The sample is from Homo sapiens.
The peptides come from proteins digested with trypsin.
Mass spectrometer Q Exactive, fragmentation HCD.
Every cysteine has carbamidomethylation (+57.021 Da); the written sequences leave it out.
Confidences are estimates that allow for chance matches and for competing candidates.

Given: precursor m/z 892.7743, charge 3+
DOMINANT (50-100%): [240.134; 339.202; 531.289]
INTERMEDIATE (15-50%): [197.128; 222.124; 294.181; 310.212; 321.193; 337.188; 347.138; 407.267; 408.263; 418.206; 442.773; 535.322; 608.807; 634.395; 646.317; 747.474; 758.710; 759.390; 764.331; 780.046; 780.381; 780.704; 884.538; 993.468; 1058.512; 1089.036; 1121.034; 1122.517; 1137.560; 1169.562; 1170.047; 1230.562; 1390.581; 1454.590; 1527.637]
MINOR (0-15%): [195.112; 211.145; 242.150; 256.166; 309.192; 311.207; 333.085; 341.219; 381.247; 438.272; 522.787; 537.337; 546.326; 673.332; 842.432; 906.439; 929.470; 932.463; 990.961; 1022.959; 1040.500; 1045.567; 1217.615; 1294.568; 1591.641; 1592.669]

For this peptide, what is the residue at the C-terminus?
It is arginine (R).

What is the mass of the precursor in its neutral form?
The expression (m/z − 1.00728) × 3 evaluates to 2675.301 Da.

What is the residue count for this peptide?
Peptide length = 24 residues.

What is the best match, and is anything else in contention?
  (-17.03)-QKVPPVLQVLHCGDESM(+15.99)LDIGGER (prob. 99%)

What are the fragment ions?
195.112 -> internal PP, 197.128 -> internal VP, 222.124 -> b2-H2O, 240.134 -> b2, 242.150 -> internal LQ, 294.181 -> internal VPP, 310.212 -> internal PVL, 311.207 -> a3, 321.193 -> b3-H2O, 333.085 -> internal CGD, 339.202 -> b3, 341.219 -> internal VLQ, 407.267 -> internal PPVL, 418.206 -> y4, 438.272 -> internal PVLQ, 531.289 -> y5, 535.322 -> internal PPVLQ, 537.337 -> internal PVLQV, 634.395 -> internal PPVLQV, 646.317 -> y6, 759.390 -> y7, 780.046 -> y21³⁺, 780.381 -> y21³⁺ isotope, 842.432 -> b15²⁺, 906.439 -> y8, 929.470 -> y9-CH4SO, 993.468 -> y9, 1058.512 -> y10-CH4SO, 1089.036 -> y20-CH4SO²⁺, 1121.034 -> y20²⁺, 1122.517 -> y10, 1137.560 -> y21-CH4SO²⁺, 1169.562 -> y21²⁺, 1230.562 -> y12-CH4SO, 1294.568 -> y12, 1454.590 -> y13, 1591.641 -> y14